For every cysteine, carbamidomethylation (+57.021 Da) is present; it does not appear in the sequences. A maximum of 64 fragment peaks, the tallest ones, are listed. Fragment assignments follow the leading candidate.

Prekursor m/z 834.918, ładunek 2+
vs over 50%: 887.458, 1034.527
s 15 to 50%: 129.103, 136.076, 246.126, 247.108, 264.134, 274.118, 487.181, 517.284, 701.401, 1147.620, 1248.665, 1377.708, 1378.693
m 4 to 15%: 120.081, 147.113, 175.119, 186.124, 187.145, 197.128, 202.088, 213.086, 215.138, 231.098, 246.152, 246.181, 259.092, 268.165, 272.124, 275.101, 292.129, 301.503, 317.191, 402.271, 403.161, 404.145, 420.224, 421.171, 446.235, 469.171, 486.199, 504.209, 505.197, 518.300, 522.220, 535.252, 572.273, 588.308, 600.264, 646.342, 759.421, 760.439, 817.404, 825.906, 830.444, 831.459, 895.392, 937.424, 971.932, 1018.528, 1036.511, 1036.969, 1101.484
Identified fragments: 175.119 y1, 246.152 y2, 317.191 y3, 446.235 y4, 588.308 y6, 701.401 y7, 830.444 y8, 887.458 y9, 1034.527 y10, 1147.620 y11, 1248.665 y12, 1377.708 y13, 292.129 b2, 421.171 b3, 522.220 b4, 274.118 b2-H2O, 275.101 b2-NH3, 403.161 b3-H2O, 404.145 b3-NH3, 504.209 b4-H2O, 505.197 b4-NH3, 264.134 a2, 825.906 parent-H2O 2+, 187.145 internal TL-CO, 197.128 internal TL-H2O, 213.086 internal ET-H2O, 215.138 internal TL, 231.098 internal ET, 272.124 internal AAE, 120.081 Imm-F, 136.076 Imm-Y
Candidates, best first:
1. QYETLFGELAAEAAR (99%)
Mods: none
Calculated monoisotopic mass: 1667.8155 Da
Explained intensity: 61%
Neutral mass: 1667.821 Da

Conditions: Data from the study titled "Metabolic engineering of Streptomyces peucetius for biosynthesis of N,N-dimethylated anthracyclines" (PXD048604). The sample derives from Streptomyces peucetius subsp. caesius. Peptides were generated by digestion with trypsin. Precursors were fragmented using HCD; instrument: Q Exactive HF.